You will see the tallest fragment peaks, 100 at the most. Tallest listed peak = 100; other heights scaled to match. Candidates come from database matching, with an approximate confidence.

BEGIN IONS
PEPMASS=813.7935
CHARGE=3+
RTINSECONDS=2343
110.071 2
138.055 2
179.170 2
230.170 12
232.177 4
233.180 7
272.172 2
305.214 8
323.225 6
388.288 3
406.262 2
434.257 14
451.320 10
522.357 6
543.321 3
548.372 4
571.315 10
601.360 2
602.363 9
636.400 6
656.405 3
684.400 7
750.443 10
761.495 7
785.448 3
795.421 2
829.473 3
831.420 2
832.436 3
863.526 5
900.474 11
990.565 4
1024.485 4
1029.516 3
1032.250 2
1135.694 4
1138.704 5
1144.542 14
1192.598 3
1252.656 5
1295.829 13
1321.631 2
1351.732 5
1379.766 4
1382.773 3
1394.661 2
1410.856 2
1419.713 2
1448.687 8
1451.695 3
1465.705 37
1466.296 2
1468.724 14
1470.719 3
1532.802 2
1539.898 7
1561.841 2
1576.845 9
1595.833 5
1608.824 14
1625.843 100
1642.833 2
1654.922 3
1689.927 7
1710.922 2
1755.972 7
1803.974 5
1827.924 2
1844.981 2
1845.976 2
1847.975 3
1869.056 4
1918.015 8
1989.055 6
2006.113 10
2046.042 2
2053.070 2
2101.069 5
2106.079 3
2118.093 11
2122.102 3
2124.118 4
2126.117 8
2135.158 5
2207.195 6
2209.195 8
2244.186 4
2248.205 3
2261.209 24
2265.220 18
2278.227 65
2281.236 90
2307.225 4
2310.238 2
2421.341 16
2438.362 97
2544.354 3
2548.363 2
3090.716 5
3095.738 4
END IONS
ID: [TMTpro]-EHLTDEDK[TMTpro]LNNAK[TMTpro] [0.99]
Chemical formula: C87[13C]21H178N22[15N]6O34
Monoisotopic mass: 2438.3587 Da
Error: -0.0 ppm
Bond coverage: 12 of 12
Neutral mass: 2438.359 Da
Order taken from the database: none
Peak identities: 110.071: H immonium | 305.214: tag ion | 406.262: a(1) | 434.257: b(1) | 451.320: y(1) | 522.357: y(2) | 543.321: a(2) | 571.315: b(2) | 636.400: y(3) | 656.405: a(3) | 684.400: b(3) | 750.443: y(4) | 785.448: b(4) | 863.526: y(5) | 900.474: b(5) | 1029.516: b(6) | 1144.542: b(7) | 1295.829: y(6) | 1410.856: y(7) | 1539.898: y(8) | 1576.845: b(8) | 1654.922: y(9) | 1689.927: b(9) | 1755.972: y(10) | 1803.974: b(10) | 1869.056: y(11) | 1918.015: b(11) | 1989.055: b(12) | 2006.113: y(12)

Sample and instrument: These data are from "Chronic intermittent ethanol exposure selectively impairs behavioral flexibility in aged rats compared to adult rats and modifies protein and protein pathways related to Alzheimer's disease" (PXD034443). The biological source of the sample is Rattus norvegicus. Sample details: material: hippocampus; time: aged (70 weeks old at start); tmt mix: ethanol gavage and water gavage rats; fraction: 21. Proteins were proteolysed with trypsin. Instrument = Q Exactive HF.